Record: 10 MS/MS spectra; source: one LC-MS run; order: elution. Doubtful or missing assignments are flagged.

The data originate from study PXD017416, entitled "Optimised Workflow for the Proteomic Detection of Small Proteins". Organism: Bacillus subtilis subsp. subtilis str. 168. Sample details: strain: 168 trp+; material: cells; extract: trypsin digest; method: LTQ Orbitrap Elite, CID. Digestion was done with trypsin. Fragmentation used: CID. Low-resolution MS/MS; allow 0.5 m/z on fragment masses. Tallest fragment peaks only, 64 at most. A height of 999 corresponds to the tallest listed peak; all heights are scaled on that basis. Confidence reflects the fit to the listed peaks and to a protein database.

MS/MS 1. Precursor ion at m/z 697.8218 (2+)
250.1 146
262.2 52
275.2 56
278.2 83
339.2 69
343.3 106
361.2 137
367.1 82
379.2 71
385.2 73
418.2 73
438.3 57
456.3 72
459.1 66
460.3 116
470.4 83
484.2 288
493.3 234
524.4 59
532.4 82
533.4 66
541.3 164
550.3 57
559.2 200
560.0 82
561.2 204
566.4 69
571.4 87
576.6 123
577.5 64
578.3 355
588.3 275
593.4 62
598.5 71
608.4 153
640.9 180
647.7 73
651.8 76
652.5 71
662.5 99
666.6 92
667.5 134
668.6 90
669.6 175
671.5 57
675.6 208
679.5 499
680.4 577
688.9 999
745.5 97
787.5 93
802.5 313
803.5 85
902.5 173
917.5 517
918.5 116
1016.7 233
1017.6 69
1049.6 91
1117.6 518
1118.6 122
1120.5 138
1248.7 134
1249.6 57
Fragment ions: 275.2 y(2), 493.3 y(4), 608.4 y(5), 745.5 y(6), 802.5 y(7), 917.5 y(8), 1016.7 y(9), 1117.6 y(10), 640.9 y(11) 2+, 278.2 b(2), 379.2 b(3), 593.4 b(5), 787.5 b(7), 902.5 b(8), 1049.6 b(9), 1120.5 b(10), 1248.7 b(11), 361.2 b(3)-H2O, 460.3 b(4)-H2O, 250.1 a(2), 688.9 p-H2O 2+, 803.5 y(7) 13C, 918.5 y(8) 13C, 1017.6 y(9) 13C, 1118.6 y(10) 13C, 1249.6 b(11) 13C
Interpretation: (cam)-GYTVDGHDFAQK
Match probability: 60%

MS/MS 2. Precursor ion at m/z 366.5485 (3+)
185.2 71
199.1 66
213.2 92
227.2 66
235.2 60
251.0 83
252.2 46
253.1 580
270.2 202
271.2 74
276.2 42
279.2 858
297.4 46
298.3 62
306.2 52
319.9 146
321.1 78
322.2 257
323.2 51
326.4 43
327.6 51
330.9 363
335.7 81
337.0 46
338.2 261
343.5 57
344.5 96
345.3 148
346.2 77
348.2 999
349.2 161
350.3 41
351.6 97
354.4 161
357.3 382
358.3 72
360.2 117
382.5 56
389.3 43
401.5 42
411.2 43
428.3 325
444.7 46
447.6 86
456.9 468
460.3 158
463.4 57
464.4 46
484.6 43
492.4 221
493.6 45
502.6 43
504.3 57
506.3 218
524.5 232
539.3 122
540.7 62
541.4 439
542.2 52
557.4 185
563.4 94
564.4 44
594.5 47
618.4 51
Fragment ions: 345.3 y(3), 460.3 y(4), 557.4 y(5), 279.2 y(5) 2+, 335.7 y(6) 2+, 456.9 y(8) 2+, 428.3 b(3), 541.4 b(4), 319.9 b(5) 2+, 539.3 y(5)-H2O, 411.2 b(3)-NH3, 270.2 y(5)-H2O 2+ or y(2)-H2O, 542.2 b(4) 13C
Interpretation: (cam)-KLELPDGIR
Match probability: 50%
Other contenders: K(cam)LELPDGIR, probability 15%; KLE(cam)LPDGIR, probability 15%
Too few site-determining ions to place the modification firmly.
Protein match: Large ribosomal subunit protein bL9 (rplI, P37437) | Position in protein: 114-122 | Protein's organism: Bacillus subtilis

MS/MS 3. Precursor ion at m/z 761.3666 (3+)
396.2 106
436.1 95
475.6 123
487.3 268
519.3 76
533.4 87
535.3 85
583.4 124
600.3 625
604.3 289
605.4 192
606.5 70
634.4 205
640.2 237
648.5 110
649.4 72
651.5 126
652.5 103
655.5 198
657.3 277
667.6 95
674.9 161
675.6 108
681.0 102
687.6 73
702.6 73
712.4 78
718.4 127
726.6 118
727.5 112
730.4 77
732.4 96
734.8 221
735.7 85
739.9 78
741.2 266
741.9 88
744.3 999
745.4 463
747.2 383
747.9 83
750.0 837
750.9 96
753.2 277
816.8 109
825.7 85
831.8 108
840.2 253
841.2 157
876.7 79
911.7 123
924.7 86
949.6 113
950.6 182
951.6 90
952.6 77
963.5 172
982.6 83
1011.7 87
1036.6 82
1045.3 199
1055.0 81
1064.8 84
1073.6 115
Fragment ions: no assignments
Interpretation: unknown

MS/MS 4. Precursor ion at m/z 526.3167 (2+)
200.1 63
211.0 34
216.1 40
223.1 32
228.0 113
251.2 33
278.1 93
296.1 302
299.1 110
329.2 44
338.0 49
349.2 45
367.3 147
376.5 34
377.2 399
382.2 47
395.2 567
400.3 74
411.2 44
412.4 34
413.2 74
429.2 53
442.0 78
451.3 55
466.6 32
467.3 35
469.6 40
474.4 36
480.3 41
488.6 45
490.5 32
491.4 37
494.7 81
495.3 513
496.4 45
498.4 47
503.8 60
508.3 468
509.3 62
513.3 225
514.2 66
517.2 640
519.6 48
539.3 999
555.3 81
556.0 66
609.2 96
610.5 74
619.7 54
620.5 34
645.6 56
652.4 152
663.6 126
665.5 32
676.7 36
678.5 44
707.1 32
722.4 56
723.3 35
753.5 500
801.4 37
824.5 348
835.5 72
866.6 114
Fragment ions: 539.3 y(5), 652.4 y(6), 753.5 y(7), 377.2 y(7) 2+, 824.5 y(8), 228.0 b(2), 299.1 b(3), 400.3 b(4), 513.3 b(5), 367.3 y(3)-H2O, 211.0 b(2)-NH3, 382.2 b(4)-H2O, 495.3 b(5)-H2O, 200.1 a(2), 517.2 p-H2O 2+, 514.2 b(5) 13C
Interpretation: NLATIPGPLR
Match probability: 99%
Modifications: none | Molecular formula: C47H82N14O13 | Mass error: +0.3 ppm | Protein match: Lon protease 1 (lon1, P37945) | Position in protein: 472-481 | Protein's organism: Bacillus subtilis | Peptide ends: one end was not made by the enzyme | Order not fixed by the main ion series: N1-L2, P6-R10

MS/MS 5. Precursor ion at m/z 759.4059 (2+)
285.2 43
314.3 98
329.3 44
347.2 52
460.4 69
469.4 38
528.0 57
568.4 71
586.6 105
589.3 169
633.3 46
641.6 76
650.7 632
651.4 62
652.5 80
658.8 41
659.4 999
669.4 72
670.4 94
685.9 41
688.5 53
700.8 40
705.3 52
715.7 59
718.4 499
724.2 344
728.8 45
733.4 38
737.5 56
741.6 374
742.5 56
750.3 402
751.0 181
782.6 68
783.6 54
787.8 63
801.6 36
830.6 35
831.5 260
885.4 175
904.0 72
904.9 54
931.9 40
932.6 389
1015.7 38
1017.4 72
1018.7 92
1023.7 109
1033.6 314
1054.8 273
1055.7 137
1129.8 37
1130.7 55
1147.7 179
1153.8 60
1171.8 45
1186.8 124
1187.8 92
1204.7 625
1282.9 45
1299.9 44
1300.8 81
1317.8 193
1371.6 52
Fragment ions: 347.2 y(3), 460.4 y(4), 589.3 y(5), 718.4 y(6), 831.5 y(7), 932.6 y(8), 1033.6 y(9), 1147.7 y(10), 1204.7 y(11), 1317.8 y(12), 659.4 y(12) 2+, 314.3 b(3), 586.6 b(6), 1171.8 b(11), 1300.8 b(12), 329.3 y(3)-H2O, 1015.7 y(9)-H2O, 1129.8 y(10)-H2O, 1130.7 y(10)-NH3, 1186.8 y(11)-H2O, 1299.9 y(12)-H2O, 650.7 y(12)-H2O 2+, 568.4 b(6)-H2O, 669.4 b(7)-H2O, 670.4 b(7)-NH3, 782.6 b(8)-H2O, 1153.8 b(11)-H2O, 1282.9 b(12)-H2O, 750.3 p-H2O 2+, 1187.8 y(11)-H2O 13C
Interpretation: SILGNTTIEELEAK
Match probability: 99%
Modifications: none | Molecular formula: C65H112N16O25 | Mass error: -0.8 ppm | Protein match: Tryptophan--tRNA ligase (trpS, P21656) | Position in protein: 247-260 | Protein's organism: Bacillus subtilis | Peptide ends: one end was not made by the enzyme | Order not fixed by the main ion series: S1-I2, A13-K14

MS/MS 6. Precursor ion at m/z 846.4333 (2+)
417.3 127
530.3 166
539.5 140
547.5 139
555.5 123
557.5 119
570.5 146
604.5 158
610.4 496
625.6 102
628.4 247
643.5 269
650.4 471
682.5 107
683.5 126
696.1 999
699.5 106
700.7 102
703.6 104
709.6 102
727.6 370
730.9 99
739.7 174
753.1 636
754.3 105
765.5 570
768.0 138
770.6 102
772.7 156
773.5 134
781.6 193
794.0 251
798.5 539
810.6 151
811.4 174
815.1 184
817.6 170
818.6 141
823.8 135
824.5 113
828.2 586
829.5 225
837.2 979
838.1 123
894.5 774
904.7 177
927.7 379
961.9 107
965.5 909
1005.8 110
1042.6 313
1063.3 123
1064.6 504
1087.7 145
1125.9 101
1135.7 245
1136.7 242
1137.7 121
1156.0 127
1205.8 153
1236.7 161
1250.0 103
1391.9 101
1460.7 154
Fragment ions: no assignments
Interpretation: not identified

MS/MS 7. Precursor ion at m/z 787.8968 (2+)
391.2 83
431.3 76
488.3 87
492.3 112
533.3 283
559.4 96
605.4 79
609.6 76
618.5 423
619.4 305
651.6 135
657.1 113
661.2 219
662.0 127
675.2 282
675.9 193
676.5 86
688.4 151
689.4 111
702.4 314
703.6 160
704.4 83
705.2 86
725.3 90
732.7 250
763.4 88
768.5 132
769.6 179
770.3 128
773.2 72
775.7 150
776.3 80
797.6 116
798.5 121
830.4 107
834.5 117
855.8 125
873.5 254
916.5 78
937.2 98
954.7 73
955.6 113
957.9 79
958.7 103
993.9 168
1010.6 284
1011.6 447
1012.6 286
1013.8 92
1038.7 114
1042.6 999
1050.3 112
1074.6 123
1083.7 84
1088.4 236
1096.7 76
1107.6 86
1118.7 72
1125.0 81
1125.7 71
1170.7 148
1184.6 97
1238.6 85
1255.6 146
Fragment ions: 391.2 y(4), 492.3 y(5), 605.4 y(6), 702.4 y(7), 830.4 y(8), 1042.6 y(10), 1170.7 y(11), 533.3 b(5), 873.5 b(8), 1083.7 b(10), 1184.6 b(11), 1255.6 b(12), 1238.6 b(12)-NH3, 703.6 y(7) 13C
Interpretation: GIAYQPDQPLTAGPF
Match probability: 99%
Modifications: none | Molecular formula: C73H107N17O22 | Mass error: +0.9 ppm | Protein match: Probable metallo-hydrolase YhfI (yhfI, O07607) | Position in protein: 111-125 | Protein's organism: Bacillus subtilis | Peptide ends: one end was not made by the enzyme | Order not fixed by the main ion series: G1-Y4, P6-D7, G13-F15

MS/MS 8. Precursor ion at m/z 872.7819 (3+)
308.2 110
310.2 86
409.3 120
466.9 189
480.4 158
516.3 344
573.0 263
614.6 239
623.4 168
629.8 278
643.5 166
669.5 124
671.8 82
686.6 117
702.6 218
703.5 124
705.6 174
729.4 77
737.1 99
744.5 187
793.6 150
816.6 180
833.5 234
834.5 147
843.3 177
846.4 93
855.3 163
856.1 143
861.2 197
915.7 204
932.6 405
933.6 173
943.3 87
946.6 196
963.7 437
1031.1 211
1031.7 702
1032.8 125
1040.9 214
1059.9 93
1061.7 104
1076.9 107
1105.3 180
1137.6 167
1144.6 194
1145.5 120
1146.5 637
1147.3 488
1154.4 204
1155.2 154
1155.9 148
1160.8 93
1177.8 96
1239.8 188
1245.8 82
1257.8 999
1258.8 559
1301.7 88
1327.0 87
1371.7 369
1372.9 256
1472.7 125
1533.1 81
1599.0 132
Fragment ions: 310.2 y(2), 409.3 y(3), 480.4 y(4), 643.5 y(5), 744.5 y(6), 946.6 y(8), 1061.7 y(9), 1160.8 y(10), 1257.8 y(11), 629.8 y(11) 2+, 1371.7 y(12), 686.6 y(12) 2+, 1472.7 y(13), 737.1 y(13) 2+, 793.6 y(14) 2+, 843.3 y(15) 2+, 308.2 b(2), 833.5 b(7), 932.6 b(8), 1031.7 b(9), 516.3 b(9) 2+, 1144.6 b(10), 1245.8 b(11), 623.4 b(11) 2+, 729.4 b(13) 2+, 1154.4 b(21) 2+, 614.6 b(11)-H2O 2+, 834.5 b(7) 13C, 933.6 b(8) 13C, 1032.8 b(9) 13C, 1145.5 b(10) 13C, 1258.8 y(11) 13C, 1372.9 y(12) 13C
Interpretation: (cam)-YSPDSIIVVLTNPVDAMTYAVYK
Match probability: 55%

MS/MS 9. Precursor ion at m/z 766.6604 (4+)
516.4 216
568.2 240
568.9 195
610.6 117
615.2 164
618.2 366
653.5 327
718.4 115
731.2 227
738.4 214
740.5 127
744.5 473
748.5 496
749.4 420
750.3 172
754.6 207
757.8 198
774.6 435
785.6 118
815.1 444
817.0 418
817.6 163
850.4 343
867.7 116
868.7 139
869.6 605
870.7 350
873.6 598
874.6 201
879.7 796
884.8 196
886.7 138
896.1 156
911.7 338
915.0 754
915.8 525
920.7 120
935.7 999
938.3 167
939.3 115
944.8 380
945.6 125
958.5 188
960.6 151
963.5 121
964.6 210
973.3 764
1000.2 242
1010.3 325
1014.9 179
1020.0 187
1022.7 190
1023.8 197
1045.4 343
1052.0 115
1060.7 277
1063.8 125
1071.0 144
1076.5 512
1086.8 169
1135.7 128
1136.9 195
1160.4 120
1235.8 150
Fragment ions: 516.4 y(5), 744.5 y(7), 873.6 y(8), 944.8 y(9), 1045.4 y(10), 815.1 y(15) 2+, 879.7 y(16) 2+, 915.0 y(17) 2+, 964.6 y(18) 2+, 1023.8 b(10), 1136.9 b(11), 1235.8 b(12), 896.1 b(17) 2+, 960.6 b(18) 2+, 1010.3 b(19) 2+, 1060.7 b(20) 2+, 874.6 y(8) 13C, 945.6 y(9) 13C
Interpretation: VPTPN(deam)VSLVDLVAELNQEVTAEEVNAALK
Match probability: 60%
Other contenders: VPTPNVSLVDLVAELN(deam)QEVTAEEVNAALK, probability 10%
Too few site-determining ions to place the modification firmly.

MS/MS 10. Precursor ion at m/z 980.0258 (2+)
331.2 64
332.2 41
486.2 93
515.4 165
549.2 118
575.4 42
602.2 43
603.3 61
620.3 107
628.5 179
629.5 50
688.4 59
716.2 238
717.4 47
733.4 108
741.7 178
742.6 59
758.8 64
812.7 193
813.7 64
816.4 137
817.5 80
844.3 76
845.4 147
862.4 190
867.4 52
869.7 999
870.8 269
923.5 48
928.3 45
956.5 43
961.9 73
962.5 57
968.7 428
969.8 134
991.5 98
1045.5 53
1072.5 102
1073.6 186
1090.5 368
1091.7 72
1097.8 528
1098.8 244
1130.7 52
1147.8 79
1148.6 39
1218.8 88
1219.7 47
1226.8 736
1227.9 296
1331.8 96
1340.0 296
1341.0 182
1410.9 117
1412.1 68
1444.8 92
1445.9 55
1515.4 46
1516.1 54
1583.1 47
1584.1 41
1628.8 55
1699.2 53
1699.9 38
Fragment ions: 331.2 y(3), 515.4 y(5), 628.5 y(6), 741.7 y(7), 812.7 y(8), 869.7 y(9), 968.7 y(10), 1097.8 y(11), 1226.8 y(12), 1340.0 y(13), 1410.9 y(14), 1583.1 y(16), 549.2 b(5), 620.3 b(6), 733.4 b(7), 862.4 b(8), 991.5 b(9), 1090.5 b(10), 1147.8 b(11), 1218.8 b(12), 1331.8 b(13), 1444.8 b(14), 1628.8 b(16), 1699.9 b(17), 603.3 b(6)-NH3, 1072.5 b(10)-H2O, 629.5 y(6) 13C, 742.6 y(7) 13C, 813.7 y(8) 13C, 870.8 y(9) 13C, 969.8 y(10) 13C, 1091.7 b(10) 13C, 1098.8 y(11) 13C, 1148.6 b(11) 13C, 1219.7 b(12) 13C, 1227.9 y(12) 13C, 1341.0 y(13) 13C, 1412.1 y(14) 13C, 1445.9 b(14) 13C, 1584.1 y(16) 13C
Interpretation: (cam)-GFDGDALEEVGAIIALALK
Match probability: 45%
Other contenders: GFD(cam)GDALEEVGAIIALALK, probability 10%; GFDGD(cam)ALEEVGAIIALALK, probability 10%
Too few site-determining ions to place the modification firmly.